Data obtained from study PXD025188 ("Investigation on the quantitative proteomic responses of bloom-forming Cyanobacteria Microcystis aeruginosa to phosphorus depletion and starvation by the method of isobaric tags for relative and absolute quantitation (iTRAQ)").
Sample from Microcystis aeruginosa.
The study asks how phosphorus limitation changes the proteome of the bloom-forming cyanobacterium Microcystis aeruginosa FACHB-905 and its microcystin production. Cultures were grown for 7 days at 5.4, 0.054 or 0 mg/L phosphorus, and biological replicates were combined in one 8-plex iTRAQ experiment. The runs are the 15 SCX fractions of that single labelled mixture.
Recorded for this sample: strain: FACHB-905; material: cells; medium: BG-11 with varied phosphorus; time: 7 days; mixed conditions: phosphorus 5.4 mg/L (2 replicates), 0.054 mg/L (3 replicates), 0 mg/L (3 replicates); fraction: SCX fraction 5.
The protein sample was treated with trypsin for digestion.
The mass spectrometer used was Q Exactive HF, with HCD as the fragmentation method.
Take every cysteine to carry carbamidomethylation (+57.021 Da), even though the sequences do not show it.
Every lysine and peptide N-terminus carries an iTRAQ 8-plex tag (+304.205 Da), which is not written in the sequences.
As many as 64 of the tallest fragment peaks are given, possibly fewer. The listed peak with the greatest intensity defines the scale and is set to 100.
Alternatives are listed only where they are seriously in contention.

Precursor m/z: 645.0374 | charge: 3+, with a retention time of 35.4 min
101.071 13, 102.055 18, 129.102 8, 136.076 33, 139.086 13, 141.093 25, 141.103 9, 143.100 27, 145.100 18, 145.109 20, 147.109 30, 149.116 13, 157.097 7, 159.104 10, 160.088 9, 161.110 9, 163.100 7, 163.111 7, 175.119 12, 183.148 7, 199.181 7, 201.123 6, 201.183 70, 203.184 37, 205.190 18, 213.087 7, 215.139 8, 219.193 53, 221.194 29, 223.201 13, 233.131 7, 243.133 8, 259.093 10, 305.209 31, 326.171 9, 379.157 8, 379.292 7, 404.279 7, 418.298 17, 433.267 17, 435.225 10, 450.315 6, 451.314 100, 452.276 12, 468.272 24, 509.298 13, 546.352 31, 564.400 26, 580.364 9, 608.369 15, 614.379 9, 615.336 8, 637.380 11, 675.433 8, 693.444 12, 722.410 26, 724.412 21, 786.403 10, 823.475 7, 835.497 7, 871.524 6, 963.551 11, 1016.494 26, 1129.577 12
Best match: FGVNLQFVSGEK
ID confidence: secure
Modified residues: only the fixed ones | Calculated mass: 1932.0930 Da | Precursor mass error: -1.4 ppm | Matched intensity: 27% | From protein: Molybdopterin synthase sulfur carrier subunit (MAE_08100, B0JQH3)
Annotated peaks: Imm-Q 101.071; Imm-E 102.055; whole tag 305.209; y(1) 451.314; b(1) 452.276; b(2) 509.298; y(2) 580.364; b(3) 608.369; y(3) 637.380; b(4) 722.410; y(4) 724.412; y(5) 823.475; b(5) 835.497; b(6) 963.551